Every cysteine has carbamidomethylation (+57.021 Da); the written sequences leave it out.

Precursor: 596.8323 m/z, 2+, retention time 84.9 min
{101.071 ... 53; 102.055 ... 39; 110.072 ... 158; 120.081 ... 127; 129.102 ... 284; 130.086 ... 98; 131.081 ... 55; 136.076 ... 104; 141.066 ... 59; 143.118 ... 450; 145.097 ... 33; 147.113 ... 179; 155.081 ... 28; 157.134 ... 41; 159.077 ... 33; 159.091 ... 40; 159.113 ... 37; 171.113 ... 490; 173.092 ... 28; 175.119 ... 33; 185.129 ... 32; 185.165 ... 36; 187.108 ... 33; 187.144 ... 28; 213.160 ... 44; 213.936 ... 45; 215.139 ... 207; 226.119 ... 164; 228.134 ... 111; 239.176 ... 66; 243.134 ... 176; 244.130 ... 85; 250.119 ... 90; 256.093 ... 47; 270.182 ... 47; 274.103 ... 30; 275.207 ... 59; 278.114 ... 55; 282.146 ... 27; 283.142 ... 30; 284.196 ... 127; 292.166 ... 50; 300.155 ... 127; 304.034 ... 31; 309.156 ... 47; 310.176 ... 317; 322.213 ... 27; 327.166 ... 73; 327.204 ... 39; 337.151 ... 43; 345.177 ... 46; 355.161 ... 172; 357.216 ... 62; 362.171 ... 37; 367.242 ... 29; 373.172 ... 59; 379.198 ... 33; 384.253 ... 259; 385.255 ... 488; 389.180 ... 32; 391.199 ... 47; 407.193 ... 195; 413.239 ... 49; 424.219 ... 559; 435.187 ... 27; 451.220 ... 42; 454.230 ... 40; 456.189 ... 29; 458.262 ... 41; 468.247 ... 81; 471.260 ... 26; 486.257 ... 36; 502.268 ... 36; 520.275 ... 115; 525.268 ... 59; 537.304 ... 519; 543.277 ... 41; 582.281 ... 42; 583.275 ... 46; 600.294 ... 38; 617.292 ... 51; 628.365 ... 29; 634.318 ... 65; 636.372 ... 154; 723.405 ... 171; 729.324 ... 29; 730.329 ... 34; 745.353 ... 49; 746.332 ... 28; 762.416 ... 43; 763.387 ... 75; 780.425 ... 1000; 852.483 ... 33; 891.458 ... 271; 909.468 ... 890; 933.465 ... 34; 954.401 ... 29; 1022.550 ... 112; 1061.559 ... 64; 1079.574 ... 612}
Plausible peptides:
#1 IGIEGSVLNYK	99%
Chemical formula: C54H89N13O17; Monoisotopic mass: 1191.6499 Da; Precursor mass error: +0.1 ppm; Share of listed intensity explained: 71%; Cleavages seen: 10 of 10; Protein's organism: Helicobacter cinaedi
Peak annotations: immonium E 102.06 | y1-H2O+ 129.10 | y1-NH3+ 130.09 | immonium Y 136.08 | a2+ 143.12 | y1+ 147.11 | internal SV-CO 159.11 | b2+ 171.11 | internal VL-CO 185.17 | internal SV 187.11 | internal VL 213.16 | internal IE-CO 215.14 | internal GSV-H2O 226.12 | internal LN 228.13 | internal IE 243.13 | internal GSV 244.13 | internal NY-CO 250.12 | internal EGS-H2O 256.09 | internal EGS 274.10 | internal NY 278.11 | internal GIE-H2O 282.15 | b3+ 284.20 | y2-H2O+ 292.17 | internal GIE 300.16 | y2+ 310.18 | internal VLN 327.20 | internal GSVL 357.22 | internal EGSV 373.17 | internal LNY 391.20 | y3-NH3+ 407.19 | b4+ 413.24 | y3+ 424.22 | y4-NH3+ 520.28 | y4+ 537.30 | y5+ 636.37 | y6+ 723.41 | y7-H2O+ 762.42 | y7+ 780.43 | y8-H2O+ 891.46 | y8+ 909.47 | y9+ 1022.55 | y10-H2O+ 1061.56 | y10+ 1079.57

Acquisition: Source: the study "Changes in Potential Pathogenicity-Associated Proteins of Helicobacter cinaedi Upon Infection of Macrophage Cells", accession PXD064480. Species: Helicobacter cinaedi CCUG 18818 = ATCC BAA-847. The sample: strain: ATCC BAA-847. The digesting enzyme was trypsin. For these measurements the instrument was Q Exactive HF.